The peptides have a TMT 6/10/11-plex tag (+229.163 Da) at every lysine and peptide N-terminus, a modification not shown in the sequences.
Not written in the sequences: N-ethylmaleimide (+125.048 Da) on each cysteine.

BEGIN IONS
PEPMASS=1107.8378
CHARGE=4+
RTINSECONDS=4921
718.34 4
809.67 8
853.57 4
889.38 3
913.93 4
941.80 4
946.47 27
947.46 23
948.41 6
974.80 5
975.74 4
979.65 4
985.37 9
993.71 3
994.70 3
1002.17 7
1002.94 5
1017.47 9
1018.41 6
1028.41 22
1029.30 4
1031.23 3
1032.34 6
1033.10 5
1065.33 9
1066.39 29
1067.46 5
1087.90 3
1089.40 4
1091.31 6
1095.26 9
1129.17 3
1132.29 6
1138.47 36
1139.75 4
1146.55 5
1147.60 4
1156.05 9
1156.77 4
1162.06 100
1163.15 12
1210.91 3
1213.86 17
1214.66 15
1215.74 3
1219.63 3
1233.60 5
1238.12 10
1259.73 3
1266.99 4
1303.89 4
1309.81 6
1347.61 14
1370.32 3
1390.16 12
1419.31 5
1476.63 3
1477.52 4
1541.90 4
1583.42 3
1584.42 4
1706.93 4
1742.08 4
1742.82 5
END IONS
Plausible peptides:
* RVEIQVPKPAEAPNCPLPSQTLENSEAPMSQLQSR	99%
Modifications: only the fixed ones
Mass error: +5.4 ppm
Share of listed intensity explained: 42%
Residues the ladder does not order: R1-L17, P18-L22, P28-M29, S30-Q33, S34-R35
Matched peaks:
718.34 y6
809.67 b17+++
946.47 y8
1002.17 y18++
1017.47 y9
1018.41 y9 isotope
1095.26 b25+++
1146.55 y10
1147.60 y10 isotope
1162.06 b27+++
1213.86 b17++
1233.60 y11
1347.61 y12
1390.16 b33+++
1476.63 y13
1742.08 b27++

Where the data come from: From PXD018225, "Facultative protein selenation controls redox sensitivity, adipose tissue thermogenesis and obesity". The sample originates from Mus musculus. Enzyme: trypsin. The peptide ions were fragmented by CID; the mass spectrometer was LTQ Orbitrap Velos. The fragment scans are low resolution (about ±0.5 m/z).